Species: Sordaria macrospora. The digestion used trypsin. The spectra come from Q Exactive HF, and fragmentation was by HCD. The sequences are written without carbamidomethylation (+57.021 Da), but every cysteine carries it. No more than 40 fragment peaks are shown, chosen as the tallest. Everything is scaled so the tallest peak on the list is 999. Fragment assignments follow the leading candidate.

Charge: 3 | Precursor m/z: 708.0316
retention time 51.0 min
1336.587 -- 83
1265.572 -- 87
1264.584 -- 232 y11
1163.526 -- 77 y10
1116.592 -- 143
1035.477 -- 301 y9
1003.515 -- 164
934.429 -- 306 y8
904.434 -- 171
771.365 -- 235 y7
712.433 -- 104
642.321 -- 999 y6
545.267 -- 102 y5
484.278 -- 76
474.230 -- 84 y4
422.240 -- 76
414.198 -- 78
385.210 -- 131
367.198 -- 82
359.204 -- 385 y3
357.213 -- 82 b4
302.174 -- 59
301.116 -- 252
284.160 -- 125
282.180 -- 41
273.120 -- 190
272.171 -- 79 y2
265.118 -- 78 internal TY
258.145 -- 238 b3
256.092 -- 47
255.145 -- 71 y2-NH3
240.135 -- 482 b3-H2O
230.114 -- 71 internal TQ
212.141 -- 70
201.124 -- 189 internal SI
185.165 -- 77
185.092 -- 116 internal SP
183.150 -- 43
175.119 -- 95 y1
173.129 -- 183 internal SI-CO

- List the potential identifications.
  1. GSIVSITTVTQTYEPADSPR, firm

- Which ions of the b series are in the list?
  b3 and b4.

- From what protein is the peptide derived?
  Orotidine 5'-phosphate decarboxylase (SMACR_07225, A0A8S8ZL45), residues 207 to 226.

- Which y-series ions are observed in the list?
  y1, y2, y3, y4, y5, y6, y7, y8, y9, y10 and y11.

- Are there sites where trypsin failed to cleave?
  There are none.